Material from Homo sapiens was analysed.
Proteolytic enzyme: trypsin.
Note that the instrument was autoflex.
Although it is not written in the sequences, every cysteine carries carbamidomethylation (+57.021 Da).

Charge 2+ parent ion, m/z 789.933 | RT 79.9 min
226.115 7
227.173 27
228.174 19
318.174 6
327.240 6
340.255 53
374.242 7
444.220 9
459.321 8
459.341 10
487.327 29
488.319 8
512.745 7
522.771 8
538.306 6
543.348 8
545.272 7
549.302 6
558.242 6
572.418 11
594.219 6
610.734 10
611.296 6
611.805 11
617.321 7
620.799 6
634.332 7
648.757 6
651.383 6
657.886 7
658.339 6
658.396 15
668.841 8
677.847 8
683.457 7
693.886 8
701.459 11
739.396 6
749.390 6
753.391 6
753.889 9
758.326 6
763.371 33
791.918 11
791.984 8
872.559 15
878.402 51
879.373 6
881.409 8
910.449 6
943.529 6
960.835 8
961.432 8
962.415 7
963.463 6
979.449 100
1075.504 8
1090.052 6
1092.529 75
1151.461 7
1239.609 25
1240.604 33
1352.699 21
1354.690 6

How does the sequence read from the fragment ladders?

Given a precursor m/z of 789.933 and a charge of 2+, the neutral mass equals 1577.851 Da.

y ions: C-terminus first, starting mass water plus a proton (19.018):
y(n) 634.332: +615.314 = unidentified residues
y(n) 763.371: +129.039 = E
y(n) 878.402: +115.031 = D
y(n) 979.449: +101.047 = T
y(n) 1092.529: +113.080 = L/I
y(n) 1239.609: +147.080 = F
y(n) 1352.699: +113.090 = L/I
From: last y ion; to: whole peptide (MH+); difference: 226.16 = possibly L/I + L/I

With a proton (1.007) as the starting point, the b ladder from the N-terminus reads:
b2 227.173: +226.166 = possibly L/I + L/I
b3 340.255: +113.082 = L/I
b4 487.327: +147.072 = F
b6 701.459: +214.132 = a gap, perhaps L/I + T

What the steps support is [gap 226.166]LFLTDE[gap 615.314]; they leave the rest open. I and L are not distinguished.

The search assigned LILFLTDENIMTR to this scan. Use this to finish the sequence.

Gap 226.166 -> LI (226.168)
Gap 615.314 -> NIMTR (615.316)
Whole peptide: calculated 1577.849 Da, measured 1577.851.

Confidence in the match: firm, 99%
Ion assignments: 227.17 b2 | 340.26 b3 | 374.24 int(ILF) | 487.33 b4 | 611.30 y10-18(2+) | 634.33 y5 | 683.46 b6-18 | 701.46 b6 | 763.37 y6 | 878.40 y7 | 961.43 y8-18 | 962.42 y8-17 | 979.45 y8 | 1075.50 y9-17 | 1092.53 y9 | 1239.61 y10 | 1240.60 y10+i | 1352.70 y11